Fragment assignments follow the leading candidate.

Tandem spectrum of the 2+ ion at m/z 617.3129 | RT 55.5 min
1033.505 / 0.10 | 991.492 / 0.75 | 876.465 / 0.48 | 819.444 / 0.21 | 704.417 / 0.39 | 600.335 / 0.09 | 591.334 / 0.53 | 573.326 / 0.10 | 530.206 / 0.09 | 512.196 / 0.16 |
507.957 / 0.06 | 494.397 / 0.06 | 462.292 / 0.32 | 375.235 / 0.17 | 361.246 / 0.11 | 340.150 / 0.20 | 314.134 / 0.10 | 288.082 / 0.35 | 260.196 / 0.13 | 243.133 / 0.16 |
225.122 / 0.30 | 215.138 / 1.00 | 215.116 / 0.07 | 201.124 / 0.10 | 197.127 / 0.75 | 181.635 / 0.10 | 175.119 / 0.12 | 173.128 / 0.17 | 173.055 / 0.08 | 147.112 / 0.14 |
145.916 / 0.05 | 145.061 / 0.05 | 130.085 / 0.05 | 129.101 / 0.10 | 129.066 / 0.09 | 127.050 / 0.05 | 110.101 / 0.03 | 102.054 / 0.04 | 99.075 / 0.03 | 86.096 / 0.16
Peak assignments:
147.112  y1
260.196  y2
361.246  y3
462.292  y4
591.334  y5
704.417  y6
819.444  y7
876.465  y8
991.492  y9
243.133  b2
530.206  b5
129.101  y1-18
130.085  y1-17
573.326  y5-18
225.122  b2-18
340.150  b3-18
512.196  b5-18
102.054  a1
215.138  a2
145.061  internal DG-28
173.055  internal DG
288.082  internal DGD
86.096  immonium L/I
Possible peptides:
* EIDGDIETTIK: 0.99
PTMs: none | Theoretical neutral mass: 1232.6136 Da | Mass error: -1.9 ppm | Matched intensity: 73% | Backbone bonds with an ion: 9 of 10 | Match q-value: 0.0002 | Precursor neutral mass: 1232.611 Da | Cleavage: one end was not made by the enzyme

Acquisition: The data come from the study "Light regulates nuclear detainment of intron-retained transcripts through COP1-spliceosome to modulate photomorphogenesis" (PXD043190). This one is from Arabidopsis thaliana. Sample conditions: genotype: DCS2 overexpression (YFP tag); treatment: immunoprecipitation bait DCS2 (YFP tag). Enzymatic digestion was performed using trypsin. Measured on Orbitrap Fusion (HCD).